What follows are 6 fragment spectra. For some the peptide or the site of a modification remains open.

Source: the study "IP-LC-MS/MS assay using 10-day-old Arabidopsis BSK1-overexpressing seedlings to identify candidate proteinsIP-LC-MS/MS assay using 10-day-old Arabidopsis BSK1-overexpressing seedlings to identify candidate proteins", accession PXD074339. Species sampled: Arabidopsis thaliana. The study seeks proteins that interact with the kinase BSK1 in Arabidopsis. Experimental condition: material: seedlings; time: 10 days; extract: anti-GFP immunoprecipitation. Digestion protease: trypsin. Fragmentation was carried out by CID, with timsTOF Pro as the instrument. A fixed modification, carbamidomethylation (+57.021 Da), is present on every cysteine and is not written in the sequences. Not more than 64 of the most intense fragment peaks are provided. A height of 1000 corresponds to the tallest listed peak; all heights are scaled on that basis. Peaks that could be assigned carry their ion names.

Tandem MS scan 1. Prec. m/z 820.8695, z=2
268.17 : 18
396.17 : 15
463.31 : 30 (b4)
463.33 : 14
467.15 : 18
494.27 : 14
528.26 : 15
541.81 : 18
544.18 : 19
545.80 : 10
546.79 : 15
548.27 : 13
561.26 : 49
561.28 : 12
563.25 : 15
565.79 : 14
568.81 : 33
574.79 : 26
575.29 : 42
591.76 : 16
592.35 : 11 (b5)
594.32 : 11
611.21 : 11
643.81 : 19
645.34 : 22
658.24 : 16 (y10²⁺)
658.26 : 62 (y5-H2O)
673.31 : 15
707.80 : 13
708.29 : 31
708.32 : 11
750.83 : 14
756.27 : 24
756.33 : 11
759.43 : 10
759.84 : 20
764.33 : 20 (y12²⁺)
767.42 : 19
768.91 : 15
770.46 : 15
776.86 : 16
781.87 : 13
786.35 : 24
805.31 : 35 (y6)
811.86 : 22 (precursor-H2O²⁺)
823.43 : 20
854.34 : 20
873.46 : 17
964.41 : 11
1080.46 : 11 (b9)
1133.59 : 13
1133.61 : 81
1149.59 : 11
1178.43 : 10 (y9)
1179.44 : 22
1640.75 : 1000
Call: IIVHEEDEDPCER
Confidence: 45%
Could also be: LIVHEEDEDPCER 45%
Precursor neutral mass: 1639.724 Da

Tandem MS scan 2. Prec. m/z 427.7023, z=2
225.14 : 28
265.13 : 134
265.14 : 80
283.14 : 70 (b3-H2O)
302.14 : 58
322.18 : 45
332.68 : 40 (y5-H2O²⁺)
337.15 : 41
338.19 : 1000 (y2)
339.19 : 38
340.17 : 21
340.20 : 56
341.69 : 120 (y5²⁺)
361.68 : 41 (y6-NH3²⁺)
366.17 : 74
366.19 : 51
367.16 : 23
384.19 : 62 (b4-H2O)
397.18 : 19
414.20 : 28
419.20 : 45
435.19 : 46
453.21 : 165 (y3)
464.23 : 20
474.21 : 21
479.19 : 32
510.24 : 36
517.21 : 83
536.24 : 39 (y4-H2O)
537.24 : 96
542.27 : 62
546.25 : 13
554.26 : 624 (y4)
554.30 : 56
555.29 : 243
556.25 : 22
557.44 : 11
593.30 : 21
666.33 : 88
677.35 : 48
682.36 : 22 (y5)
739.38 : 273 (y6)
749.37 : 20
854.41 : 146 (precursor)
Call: DGKTDYR
Confidence: 99%
Modified residues: none
Matched intensity: 61%
Precursor neutral mass: 853.390 Da

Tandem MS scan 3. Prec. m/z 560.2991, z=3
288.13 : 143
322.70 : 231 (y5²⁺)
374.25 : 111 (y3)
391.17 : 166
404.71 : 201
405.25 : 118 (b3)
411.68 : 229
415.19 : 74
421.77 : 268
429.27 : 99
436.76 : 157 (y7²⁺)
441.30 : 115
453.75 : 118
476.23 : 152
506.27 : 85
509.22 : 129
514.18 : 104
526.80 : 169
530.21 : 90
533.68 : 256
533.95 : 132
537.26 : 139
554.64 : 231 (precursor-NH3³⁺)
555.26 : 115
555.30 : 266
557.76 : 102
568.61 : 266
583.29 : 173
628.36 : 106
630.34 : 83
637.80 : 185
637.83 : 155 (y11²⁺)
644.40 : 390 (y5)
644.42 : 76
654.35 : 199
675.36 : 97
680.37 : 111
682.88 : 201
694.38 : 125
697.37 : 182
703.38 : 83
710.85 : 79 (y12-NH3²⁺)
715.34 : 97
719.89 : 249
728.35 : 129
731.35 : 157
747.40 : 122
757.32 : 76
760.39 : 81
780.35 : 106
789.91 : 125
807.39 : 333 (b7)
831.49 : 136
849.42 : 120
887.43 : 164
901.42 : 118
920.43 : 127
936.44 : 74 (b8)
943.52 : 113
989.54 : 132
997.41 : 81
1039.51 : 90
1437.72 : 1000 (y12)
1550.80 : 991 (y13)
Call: KIYGETDEVNRVQK
Confidence: 99%
Modified residues: none
Matched intensity: 35%
Organism: Arabidopsis thaliana
Precursor neutral mass: 1677.875 Da

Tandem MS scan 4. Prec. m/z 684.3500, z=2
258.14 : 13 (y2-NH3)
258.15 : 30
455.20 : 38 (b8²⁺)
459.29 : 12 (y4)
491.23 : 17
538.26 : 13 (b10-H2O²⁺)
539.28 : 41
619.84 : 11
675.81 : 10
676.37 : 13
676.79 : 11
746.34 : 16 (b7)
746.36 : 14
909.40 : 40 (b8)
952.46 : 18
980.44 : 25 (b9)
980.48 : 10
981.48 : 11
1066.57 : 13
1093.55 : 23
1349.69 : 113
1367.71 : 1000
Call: ERTGSSQYAIQK
Confidence: 90%
Modified residues: none
Matched intensity: 11%
Precursor neutral mass: 1366.685 Da

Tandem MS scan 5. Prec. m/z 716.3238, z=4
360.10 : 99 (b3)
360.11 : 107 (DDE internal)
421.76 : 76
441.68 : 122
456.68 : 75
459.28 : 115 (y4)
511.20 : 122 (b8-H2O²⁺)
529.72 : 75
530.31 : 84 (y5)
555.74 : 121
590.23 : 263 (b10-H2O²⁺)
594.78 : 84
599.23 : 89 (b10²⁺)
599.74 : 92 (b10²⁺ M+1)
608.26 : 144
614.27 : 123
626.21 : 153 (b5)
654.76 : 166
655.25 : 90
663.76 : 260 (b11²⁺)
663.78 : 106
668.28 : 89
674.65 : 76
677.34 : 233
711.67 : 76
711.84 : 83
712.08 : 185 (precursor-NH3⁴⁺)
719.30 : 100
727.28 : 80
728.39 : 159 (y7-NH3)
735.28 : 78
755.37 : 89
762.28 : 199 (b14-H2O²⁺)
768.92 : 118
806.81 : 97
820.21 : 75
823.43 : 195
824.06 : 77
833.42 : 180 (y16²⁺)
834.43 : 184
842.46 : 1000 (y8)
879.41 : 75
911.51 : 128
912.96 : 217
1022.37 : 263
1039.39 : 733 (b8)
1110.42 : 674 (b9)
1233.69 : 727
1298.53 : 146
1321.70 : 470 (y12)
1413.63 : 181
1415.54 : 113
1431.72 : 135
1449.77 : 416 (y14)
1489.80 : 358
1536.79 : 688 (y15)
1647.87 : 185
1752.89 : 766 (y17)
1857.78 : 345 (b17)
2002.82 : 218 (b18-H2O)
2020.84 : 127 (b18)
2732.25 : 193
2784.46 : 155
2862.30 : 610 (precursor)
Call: [+42.0106]-SDDEHHFEASESGASKTYPQSAGNIR
Confidence: 90%
Modified residues: acetylation on the N-terminus
Matched intensity: 59%
Precursor neutral mass: 2861.266 Da

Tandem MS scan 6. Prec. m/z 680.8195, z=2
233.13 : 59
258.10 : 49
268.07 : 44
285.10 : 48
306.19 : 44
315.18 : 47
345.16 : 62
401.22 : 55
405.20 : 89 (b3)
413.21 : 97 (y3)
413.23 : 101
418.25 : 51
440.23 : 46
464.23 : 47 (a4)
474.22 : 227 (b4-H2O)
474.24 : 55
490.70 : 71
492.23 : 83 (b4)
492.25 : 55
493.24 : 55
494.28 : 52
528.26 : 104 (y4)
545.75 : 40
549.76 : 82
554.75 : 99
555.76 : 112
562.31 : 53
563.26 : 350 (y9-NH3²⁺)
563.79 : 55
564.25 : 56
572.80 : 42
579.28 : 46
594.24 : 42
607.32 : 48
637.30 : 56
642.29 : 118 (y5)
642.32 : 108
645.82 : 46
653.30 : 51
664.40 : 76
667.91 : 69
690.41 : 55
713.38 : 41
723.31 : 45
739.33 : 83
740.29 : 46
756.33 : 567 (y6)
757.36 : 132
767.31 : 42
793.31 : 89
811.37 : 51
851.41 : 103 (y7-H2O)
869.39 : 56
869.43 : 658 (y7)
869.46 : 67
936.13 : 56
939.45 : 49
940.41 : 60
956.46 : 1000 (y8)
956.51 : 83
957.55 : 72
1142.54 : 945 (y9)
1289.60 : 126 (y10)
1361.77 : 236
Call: AFWSINNDHEK
Confidence: 99%
Modified residues: none
Matched intensity: 58%
Precursor neutral mass: 1359.624 Da